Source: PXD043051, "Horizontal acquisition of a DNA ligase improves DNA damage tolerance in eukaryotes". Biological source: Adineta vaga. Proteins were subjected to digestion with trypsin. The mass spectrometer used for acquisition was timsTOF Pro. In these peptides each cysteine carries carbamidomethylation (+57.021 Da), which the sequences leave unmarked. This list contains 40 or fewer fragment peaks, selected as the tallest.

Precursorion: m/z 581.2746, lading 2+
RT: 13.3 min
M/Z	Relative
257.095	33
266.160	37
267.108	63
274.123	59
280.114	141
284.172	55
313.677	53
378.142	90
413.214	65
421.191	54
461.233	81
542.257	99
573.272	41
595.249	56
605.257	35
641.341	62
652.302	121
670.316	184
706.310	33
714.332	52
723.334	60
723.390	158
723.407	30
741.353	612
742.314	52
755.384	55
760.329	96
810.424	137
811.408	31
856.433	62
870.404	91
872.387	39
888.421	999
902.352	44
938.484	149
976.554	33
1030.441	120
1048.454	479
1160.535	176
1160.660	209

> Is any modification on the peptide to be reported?
Nope.

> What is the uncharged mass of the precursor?
1160.535 Da. Working: subtract the proton mass 1.00728 from the m/z, then multiply by 2.

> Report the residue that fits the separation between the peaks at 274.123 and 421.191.
With a residue mass of 147.068, phenylalanine (F) matches the gap of 147.068.

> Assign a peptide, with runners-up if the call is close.
ICFAQEEHK
How sure: very high, 99%

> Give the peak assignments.
266.160 -> y2-H2O | 267.108 -> int. EH | 274.123 -> b2 | 284.172 -> y2 | 413.214 -> y3 | 421.191 -> b3 | 542.257 -> y4 | 652.302 -> y5-H2O | 670.316 -> y5 | 741.353 -> y6 | 870.404 -> y7-H2O | 888.421 -> y7 | 1030.441 -> y8-H2O | 1048.454 -> y8

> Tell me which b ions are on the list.
b2 and b3.

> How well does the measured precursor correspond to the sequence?
By calculation the m/z is 581.2715, which means an error of +5.3 ppm.

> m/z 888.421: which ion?
The signal at m/z 888.421 corresponds to y7, namely the last 7 residues (FAQEEHK), charge 1+.

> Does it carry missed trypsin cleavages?
Zero missed sites.